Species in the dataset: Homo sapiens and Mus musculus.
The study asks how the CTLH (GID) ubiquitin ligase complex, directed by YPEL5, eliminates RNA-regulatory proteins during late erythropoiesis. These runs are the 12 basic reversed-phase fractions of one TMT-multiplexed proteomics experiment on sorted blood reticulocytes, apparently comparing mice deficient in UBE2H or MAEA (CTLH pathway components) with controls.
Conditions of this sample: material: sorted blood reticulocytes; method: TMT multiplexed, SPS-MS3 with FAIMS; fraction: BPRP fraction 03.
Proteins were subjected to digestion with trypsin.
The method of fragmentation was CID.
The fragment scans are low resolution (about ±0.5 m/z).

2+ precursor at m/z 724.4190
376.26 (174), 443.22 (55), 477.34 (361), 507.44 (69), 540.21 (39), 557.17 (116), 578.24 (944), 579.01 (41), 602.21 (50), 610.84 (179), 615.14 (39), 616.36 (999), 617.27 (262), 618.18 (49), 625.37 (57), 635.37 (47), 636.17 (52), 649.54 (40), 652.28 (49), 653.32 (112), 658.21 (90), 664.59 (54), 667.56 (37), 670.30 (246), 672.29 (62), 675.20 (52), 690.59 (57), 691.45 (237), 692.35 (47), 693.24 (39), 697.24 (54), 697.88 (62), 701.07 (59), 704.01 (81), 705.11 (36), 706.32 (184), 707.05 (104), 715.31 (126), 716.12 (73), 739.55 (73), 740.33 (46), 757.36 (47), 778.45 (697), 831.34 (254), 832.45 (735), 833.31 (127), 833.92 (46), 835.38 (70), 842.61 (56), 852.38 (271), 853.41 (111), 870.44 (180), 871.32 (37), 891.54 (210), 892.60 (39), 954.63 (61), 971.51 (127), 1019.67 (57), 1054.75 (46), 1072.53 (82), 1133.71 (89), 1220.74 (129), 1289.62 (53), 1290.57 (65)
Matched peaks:
- y3, 578.24
- y5, 778.45
- y2, 477.34
- b8-H2O, 852.38
- b6, 670.30
- y4, 691.45
- y6, 891.54
- b8, 870.44
- y9 2+, 610.84
- y1, 376.26
- y9, 1220.74
- b9, 971.51
- prec-H2O 2+, 715.31
- b5, 557.17
- b6-NH3, 653.32
- y8, 1133.71
- b10, 1072.53
- y7, 1019.67
- b6-H2O, 652.28
- y4 M+1, 692.35
- b7, 757.36
- y6 M+1, 892.60
- b5-NH3, 540.21
- b8 M+1, 871.32
- y10 2+, 667.56
Assignment: NISNQLSITTK[TMT6plex], probability 99%
Mods: a TMT 6/10/11-plex tag on K11
Monoisotopic mass: 1446.8245 Da
Precursor mass error: -0.7 ppm
Matched intensity: 51%
Cleavages seen: 10 of 10
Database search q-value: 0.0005